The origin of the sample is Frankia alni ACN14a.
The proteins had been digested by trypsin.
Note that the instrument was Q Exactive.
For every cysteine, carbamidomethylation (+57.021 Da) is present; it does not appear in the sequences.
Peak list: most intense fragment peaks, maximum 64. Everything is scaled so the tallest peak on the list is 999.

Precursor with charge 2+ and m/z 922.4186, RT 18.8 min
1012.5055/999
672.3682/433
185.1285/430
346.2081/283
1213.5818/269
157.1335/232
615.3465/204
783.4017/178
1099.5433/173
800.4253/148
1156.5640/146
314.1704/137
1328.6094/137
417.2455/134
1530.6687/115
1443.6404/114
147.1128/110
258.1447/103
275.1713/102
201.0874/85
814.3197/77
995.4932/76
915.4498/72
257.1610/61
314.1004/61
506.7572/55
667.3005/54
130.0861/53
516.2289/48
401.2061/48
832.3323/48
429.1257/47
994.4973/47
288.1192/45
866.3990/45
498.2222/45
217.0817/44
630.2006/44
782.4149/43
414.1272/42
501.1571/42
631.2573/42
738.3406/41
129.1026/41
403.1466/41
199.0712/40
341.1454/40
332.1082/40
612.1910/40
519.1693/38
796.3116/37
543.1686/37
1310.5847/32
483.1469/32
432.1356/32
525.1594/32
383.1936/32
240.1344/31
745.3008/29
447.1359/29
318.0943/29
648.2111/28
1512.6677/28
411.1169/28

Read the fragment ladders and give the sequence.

The 2+ precursor at m/z 922.4186 corresponds to a neutral mass of 1842.823 Da.

y ladder, starting at 19.018 for water plus a proton, read from the C-terminus:
y1 147.1128: +128.0950 = K
y2 275.1713: +128.0585 = Q
y3 346.2081: +71.0368 = A
y4 417.2455: +71.0374 = A
y6 615.3465: +198.1010 = maybe P + T; order not shown
y7 672.3682: +57.0217 = G
y8 800.4253: +128.0571 = Q
y9 915.4498: +115.0245 = D
y10 1012.5055: +97.0557 = P
y11 1099.5433: +87.0378 = S
y12 1156.5640: +57.0207 = G
y13 1213.5818: +57.0178 = G
y14 1328.6094: +115.0276 = D
y15 1443.6404: +115.0310 = D
y16 1530.6687: +87.0283 = S
Step from the last y ion to MH+: 313.16 = a stretch that the mass alone does not identify

b ions read from the N-terminal end; the starting point is a proton (1.007):
b2 185.1285: +184.1212 = maybe A + L/I; order not shown
b3 314.1704: +129.0419 = E
b4 401.2061: +87.0357 = S
b5 516.2289: +115.0228 = D
b6 631.2573: +115.0284 = D
b(n) 745.3008: +114.0435 = maybe N, or G + G
b(n) 832.3323: +87.0315 = S

These steps get as far as {184.1212}ESDDGGSPDQG{198.1010}AAQK, leaving the gaps open.

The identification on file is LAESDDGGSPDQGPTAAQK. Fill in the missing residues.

- LA: calculated 184.121, observed 184.1212
- PT: calculated 198.100, observed 198.1010
Calculated mass 1842.823 Da; observed 1842.823 Da.

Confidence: 0.99
Interpreted peaks:
y1-18	129.10
y1-17	130.09
y1	147.11
a2	157.13
b2	185.13
internal-ES-18	199.07
internal-AE	201.09
internal-ES	217.08
y2-18	257.16
y2-17	258.14
y2	275.17
internal-AES	288.12
internal-ESD-18	314.10
b3	314.17
internal-SDD	318.09
internal-ESD	332.11
internal-PDQ	341.15
y3	346.21
b4-18	383.19
b4	401.21
internal-AESD	403.15
y4	417.25
internal-ESDD	447.14
b5-18	498.22
y10(2+)	506.76
b5	516.23
y6	615.35
b6	631.26
y7	672.37
b8	745.30
y8-18	782.41
y8-17	783.40
y8	800.43
b9-18	814.32
b9	832.33
y9	915.45
y10-18	994.50
y10	1012.51
y11	1099.54
y12	1156.56
y13	1213.58
y14	1328.61
y15	1443.64
y16-18	1512.67
y16	1530.67